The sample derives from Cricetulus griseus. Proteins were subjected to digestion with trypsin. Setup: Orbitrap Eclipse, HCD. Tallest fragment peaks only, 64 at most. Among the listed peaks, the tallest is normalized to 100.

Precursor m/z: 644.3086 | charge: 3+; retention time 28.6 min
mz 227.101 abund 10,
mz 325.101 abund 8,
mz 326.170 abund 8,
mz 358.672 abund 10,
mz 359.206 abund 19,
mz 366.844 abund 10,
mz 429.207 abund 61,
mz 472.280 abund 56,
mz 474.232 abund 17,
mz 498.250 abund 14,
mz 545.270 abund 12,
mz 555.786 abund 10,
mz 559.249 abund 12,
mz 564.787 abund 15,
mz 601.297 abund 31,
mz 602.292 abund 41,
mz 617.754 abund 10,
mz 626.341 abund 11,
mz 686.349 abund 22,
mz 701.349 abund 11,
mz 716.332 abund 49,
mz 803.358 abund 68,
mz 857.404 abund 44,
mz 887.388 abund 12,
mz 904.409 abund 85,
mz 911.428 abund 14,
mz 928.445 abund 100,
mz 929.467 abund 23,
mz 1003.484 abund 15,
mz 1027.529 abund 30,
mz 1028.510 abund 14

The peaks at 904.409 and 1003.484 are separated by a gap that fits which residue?
Between the peaks lies a gap of 99.075, matching valine (V), for which the residue mass is 99.068.

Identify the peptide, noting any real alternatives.
KGTENGVNGAVTSNGADSPR
Confidence: 99%
Lower-ranked matches: n/a

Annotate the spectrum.
358.672 y7++
359.206 y3
429.207 b9++
474.232 y4
545.270 y5
555.786 b12-H2O++
564.787 b12++
602.292 y6
686.349 b7
701.349 y15++
716.332 y7
803.358 y8
857.404 b9
887.388 y9-NH3
904.409 y9
911.428 b10-NH3
928.445 b10
1003.484 y10
1027.529 b11